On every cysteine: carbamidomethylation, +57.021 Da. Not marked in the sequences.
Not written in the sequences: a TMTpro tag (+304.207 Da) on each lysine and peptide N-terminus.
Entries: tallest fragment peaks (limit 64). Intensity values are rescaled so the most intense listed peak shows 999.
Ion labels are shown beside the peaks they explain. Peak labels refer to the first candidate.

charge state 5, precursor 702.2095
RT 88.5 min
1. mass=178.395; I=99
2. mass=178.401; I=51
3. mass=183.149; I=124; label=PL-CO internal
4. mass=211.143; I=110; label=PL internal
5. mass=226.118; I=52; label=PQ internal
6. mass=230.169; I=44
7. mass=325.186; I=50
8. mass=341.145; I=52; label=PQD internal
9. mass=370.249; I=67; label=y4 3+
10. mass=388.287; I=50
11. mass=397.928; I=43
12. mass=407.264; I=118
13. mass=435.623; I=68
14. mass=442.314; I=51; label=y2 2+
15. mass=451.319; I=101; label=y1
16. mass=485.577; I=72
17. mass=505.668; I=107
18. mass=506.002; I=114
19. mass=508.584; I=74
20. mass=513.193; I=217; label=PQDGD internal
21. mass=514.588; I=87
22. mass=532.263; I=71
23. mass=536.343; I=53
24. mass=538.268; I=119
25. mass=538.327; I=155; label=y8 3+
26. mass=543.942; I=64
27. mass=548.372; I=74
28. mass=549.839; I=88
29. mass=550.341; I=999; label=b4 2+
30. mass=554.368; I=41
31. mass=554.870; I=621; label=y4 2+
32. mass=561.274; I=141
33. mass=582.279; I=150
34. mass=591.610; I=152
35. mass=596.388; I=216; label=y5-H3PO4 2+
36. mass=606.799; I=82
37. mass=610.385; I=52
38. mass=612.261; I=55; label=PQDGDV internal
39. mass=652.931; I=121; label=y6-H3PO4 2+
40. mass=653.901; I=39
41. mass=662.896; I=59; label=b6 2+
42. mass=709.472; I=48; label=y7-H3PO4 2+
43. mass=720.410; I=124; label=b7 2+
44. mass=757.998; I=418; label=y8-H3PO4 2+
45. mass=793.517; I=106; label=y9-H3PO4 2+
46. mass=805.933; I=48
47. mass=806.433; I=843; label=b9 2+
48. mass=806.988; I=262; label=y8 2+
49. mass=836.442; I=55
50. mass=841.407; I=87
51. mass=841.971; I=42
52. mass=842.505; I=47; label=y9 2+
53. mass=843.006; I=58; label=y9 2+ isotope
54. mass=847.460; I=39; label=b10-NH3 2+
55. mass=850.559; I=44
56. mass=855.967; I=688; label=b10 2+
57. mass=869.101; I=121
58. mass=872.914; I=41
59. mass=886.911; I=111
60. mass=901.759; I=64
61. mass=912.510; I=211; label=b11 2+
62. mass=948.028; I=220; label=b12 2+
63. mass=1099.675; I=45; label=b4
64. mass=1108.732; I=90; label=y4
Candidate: NFTKPQDGDVIAPLIT[Phospho]PQKK [near certain, 99%]
Modified residues: phosphorylation on T16
Molecular formula: C132[13C]28H265N30[15N]8O45P
Mass error: +1.6 ppm
Share of listed intensity explained: 70%
Backbone bonds with an ion: 10 of 19
Neutral mass: 3506.011 Da
Order taken from the database: N1-K4, P5-Q6, G8-D9, P13-T16, P17-Q18

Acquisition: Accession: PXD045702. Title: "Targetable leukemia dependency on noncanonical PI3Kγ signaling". Sample organism: Homo sapiens. Sample conditions: extract: phosphopeptide enrichment (Fe-NTA). The enzyme used for digestion was trypsin. MS/MS on Orbitrap Fusion Lumos, fragmentation by HCD.